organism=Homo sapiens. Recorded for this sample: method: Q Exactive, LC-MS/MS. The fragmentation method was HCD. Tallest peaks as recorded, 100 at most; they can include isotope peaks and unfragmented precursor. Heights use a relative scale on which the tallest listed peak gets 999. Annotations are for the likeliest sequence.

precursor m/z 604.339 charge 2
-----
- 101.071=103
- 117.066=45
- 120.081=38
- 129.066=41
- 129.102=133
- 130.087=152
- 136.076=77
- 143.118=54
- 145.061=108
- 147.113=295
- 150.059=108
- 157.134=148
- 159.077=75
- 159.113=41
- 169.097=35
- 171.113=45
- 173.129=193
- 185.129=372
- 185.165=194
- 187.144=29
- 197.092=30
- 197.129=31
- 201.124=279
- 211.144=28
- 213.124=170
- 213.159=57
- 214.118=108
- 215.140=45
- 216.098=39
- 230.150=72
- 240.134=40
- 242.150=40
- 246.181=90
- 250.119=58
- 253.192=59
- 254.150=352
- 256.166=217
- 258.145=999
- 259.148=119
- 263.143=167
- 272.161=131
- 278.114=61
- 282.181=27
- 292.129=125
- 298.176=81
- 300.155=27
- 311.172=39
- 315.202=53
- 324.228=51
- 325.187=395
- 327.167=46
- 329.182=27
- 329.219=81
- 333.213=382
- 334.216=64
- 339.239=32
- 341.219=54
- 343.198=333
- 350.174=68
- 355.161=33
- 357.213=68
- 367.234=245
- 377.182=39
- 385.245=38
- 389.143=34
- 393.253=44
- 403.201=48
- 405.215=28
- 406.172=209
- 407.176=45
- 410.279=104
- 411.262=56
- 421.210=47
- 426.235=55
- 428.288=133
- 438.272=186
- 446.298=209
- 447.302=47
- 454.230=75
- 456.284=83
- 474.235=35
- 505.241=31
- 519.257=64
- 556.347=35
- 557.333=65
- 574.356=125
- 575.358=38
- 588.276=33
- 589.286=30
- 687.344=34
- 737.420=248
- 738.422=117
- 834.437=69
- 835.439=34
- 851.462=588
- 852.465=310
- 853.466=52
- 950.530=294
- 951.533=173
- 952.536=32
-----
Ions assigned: b3 at 258.15, y7 at 851.46, y3 at 333.21, y7 iso1 at 852.47, y1 at 147.11, y8 at 950.53, y6 at 737.42, y4 at 446.30, internal NYQ at 406.17, y8 iso1 at 951.53, y1-NH3 at 130.09, y1-H2O at 129.10, y4-H2O at 428.29, y5 at 574.36, b3 iso1 at 259.15, y6 iso1 at 738.42, b2 at 145.06, Q immonium at 101.07, y2 at 246.18, a4 at 329.22, Y immonium at 136.08, b5-NH3 at 454.23, a3 at 230.15, y7-NH3 at 834.44, b4 at 357.21, y5-NH3 at 557.33, internal NYQI at 519.26, y3 iso1 at 334.22, y7++ at 426.24, y3-H2O at 315.20, y7 iso2 at 853.47, y4 iso1 at 447.30, internal NYQ iso1 at 407.18, a2 at 117.07, b3-H2O at 240.13, internal VNY at 377.18, internal QIS-H2O at 311.17, y5 iso1 at 575.36, y5-H2O at 556.35, y7-NH3 iso1 at 835.44, y8 iso2 at 952.54, internal VNYQ at 505.24, internal YQI at 405.22, internal QIS at 329.18
Best match: SGLVNYQISVK (prob. 99%)
Modifications: none
Formula: C54H90N14O17
Share of listed intensity explained: 52%
Protein: Beta-glucuronidase (GUSB, P08236)
Residues: 241-251
Species: Homo sapiens
Precursor neutral mass: 1206.663 Da